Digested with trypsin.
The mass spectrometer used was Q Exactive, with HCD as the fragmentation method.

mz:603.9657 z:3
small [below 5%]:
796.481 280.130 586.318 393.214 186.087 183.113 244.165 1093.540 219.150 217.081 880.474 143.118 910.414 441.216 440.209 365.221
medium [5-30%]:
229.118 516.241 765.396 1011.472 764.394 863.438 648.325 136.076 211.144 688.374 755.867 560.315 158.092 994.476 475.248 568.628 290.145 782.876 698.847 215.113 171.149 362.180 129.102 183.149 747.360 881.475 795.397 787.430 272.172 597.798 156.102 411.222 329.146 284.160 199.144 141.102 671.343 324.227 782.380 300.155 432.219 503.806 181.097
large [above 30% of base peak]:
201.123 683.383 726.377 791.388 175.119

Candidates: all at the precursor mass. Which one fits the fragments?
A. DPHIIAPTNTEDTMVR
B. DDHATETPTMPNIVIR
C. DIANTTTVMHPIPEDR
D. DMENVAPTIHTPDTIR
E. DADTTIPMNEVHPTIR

Chosen: C (DIANTTTVMHPIPEDR). Ion matches (b and y): 1 for A, 1 for B, 15 for C, 1 for D and 1 for E.

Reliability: 99%
Assignments: [(158.092, "y1-NH3"), (175.119, "y1"), (183.149, "internal PI-CO"), (186.087, "internal AN"), (201.123, "a2"), (211.144, "internal PI"), (229.118, "b2"), (290.145, "y2"), (300.155, "b3"), (432.219, "y7++"), (516.241, "y4"), (597.798, "y10++"), (648.325, "y11++"), (698.847, "y12++"), (726.377, "y6"), (747.360, "y13-NH3++"), (755.867, "y13++"), (782.380, "y14-H2O++"), (782.876, "y14-NH3++"), (791.388, "y14++"), (863.438, "y7"), (994.476, "y8"), (1093.540, "y9")]